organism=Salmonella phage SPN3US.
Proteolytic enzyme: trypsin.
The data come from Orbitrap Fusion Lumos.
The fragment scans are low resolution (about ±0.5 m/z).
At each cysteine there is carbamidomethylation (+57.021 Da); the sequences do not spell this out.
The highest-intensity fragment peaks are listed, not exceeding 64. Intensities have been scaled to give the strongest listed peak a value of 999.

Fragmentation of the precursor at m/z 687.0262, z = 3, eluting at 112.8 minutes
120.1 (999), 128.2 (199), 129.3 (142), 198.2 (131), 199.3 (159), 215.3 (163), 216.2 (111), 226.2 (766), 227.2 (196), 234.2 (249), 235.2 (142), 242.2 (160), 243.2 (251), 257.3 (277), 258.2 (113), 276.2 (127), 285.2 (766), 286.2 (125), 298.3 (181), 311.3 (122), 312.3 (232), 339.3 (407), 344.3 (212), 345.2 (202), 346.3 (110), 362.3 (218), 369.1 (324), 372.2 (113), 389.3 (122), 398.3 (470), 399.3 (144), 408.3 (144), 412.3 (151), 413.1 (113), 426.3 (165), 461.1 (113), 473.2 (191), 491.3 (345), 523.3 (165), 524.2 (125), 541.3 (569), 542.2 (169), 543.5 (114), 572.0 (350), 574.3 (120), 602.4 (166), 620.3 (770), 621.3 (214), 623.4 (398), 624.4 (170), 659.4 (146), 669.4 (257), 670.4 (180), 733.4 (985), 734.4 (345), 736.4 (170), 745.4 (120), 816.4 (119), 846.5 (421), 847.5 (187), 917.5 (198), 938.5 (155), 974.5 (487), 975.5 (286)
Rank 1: [Acetyl]-LELPQLSDFGALLEEQSK
Assignment confidence: probable
Other possibilities: n/a
Mods: acetylation on the N-terminus | Formula: C92H147N21O32 | Calculated mass: 2058.0521 Da | Cleavages seen: 13 of 17 | Order not shown by the fragments: L1-E2, P4-Q5, S7-D8, S17-K18
Ion assignments: 234.2 (y2) | 362.3 (y3) | 491.3 (y4) | 620.3 (y5) | 733.4 (y6) | 846.5 (y7) | 917.5 (y8) | 974.5 (y9) | 285.2 (b2) | 398.3 (b3) | 623.4 (b5) | 736.4 (b6) | 938.5 (b8) | 543.5 (b9²⁺) | 572.0 (b10²⁺) | 344.3 (y3-H2O) | 473.2 (y4-H2O) | 602.4 (y5-H2O) | 128.2 (a1) | 120.1 (immonium F) | 399.3 (b3 iso1) | 621.3 (y5 iso1) | 624.4 (b5 iso1) | 734.4 (y6 iso1) | 847.5 (y7 iso1) | 975.5 (y9 iso1)